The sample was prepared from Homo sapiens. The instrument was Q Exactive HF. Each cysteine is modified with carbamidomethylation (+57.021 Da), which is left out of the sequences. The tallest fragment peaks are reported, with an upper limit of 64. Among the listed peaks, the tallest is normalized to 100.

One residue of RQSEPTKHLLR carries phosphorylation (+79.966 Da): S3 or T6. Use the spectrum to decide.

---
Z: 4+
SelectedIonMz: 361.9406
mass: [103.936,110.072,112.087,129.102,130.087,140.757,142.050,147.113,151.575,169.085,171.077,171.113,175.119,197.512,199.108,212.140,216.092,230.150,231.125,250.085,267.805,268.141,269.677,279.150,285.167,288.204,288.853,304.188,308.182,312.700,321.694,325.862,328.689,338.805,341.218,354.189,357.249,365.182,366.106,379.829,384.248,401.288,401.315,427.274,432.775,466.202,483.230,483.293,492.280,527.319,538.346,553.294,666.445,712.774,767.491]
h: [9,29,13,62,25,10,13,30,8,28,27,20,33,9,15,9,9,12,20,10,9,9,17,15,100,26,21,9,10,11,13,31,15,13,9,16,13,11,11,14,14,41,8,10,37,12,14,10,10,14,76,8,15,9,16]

y7(3+) at 288.853, y7(2+) at 432.775 and y6 at 767.491 can be matched with the modification on S3, but not with it on T6. RQS(ph)EPTKHLLR, modified at S3.

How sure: 99%
Fragment ions:
Imm-H: 110.07
Imm-R-NH3: 112.09
int(PT-CO): 171.11
y1: 175.12
int(PT): 199.11
int(TK-H2O): 212.14
int(TK): 230.15
b2-NH3: 268.14
y4(2+): 269.68
b2: 285.17
y2: 288.20
y7(3+): 288.85
b3-H3PO4: 354.19
y6(2+): 384.25
y3: 401.29
y7(2+): 432.78
b4-H3PO4: 483.23
y4: 538.35
y5: 666.45
y6: 767.49